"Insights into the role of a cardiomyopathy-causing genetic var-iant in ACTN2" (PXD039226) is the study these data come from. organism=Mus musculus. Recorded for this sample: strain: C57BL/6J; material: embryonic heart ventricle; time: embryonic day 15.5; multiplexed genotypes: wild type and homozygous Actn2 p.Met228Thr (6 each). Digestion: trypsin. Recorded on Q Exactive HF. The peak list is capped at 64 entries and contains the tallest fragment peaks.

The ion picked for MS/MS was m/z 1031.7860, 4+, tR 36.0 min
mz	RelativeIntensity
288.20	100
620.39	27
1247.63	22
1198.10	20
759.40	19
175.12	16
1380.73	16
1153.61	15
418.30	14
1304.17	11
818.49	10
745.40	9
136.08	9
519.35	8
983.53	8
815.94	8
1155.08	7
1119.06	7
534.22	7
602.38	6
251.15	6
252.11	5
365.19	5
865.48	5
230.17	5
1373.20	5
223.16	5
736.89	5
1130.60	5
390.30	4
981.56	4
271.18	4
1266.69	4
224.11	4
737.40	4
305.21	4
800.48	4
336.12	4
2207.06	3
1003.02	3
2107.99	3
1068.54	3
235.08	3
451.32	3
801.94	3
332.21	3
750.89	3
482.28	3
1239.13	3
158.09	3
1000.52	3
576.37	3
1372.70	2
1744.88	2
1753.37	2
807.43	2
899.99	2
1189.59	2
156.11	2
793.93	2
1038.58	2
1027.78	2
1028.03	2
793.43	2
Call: [TMTpro]-LTTPTYGDLNHLVSATMSGVTTC[Carbamidomethyl]LRFPGQLNADLR
Confidence: firm, 99%
Alternative assignments: none
Modified residues: a TMTpro tag on the N-terminus and carbamidomethylation on C23
Elemental formula: C173[13C]7H292N48[15N]2O56S2
Monoisotopic mass: 4123.1155 Da
Share of listed intensity explained: 86%
Backbone bonds with an ion: 19 of 34
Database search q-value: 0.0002
Precursor neutral mass: 4123.115 Da
Order not fixed by the main ion series: P4-T5, S14-A15, S18-R25, P27-D33
Assignments:
  136.08 imm. Y
  158.09 y1-NH3
  175.12 y1
  223.16 int HL-CO
  224.11 int NH-CO
  251.15 int HL
  252.11 int NH
  271.18 y2-NH3
  288.20 y2
  305.21 whole tag
  336.12 int YGD
  365.19 int LNH
  390.30 a1
  418.30 b1
  519.35 b2
  534.22 int PTYGD
  602.38 b3-H2O
  620.39 b3
  750.89 b11-NH3^2+
  759.40 b11^2+
  800.48 b5-H2O
  807.43 b12-NH3^2+
  815.94 b12^2+
  818.49 b5
  865.48 b13^2+
  899.99 b14-H2O^2+
  981.56 b6
  983.53 y9
  1003.02 y18^2+
  1038.58 b7
  1068.54 y19^2+
  1119.06 y20^2+
  1130.60 y10
  1153.61 b8
  1189.59 y22-NH3^2+
  1198.10 y22^2+
  1239.13 y23-NH3^2+
  1247.63 y23^2+
  1266.69 b9
  1304.17 y24^2+
  1372.70 y25^2+
  1373.20 y25^2+ isotope
  1380.73 b10
  1744.88 y15-NH3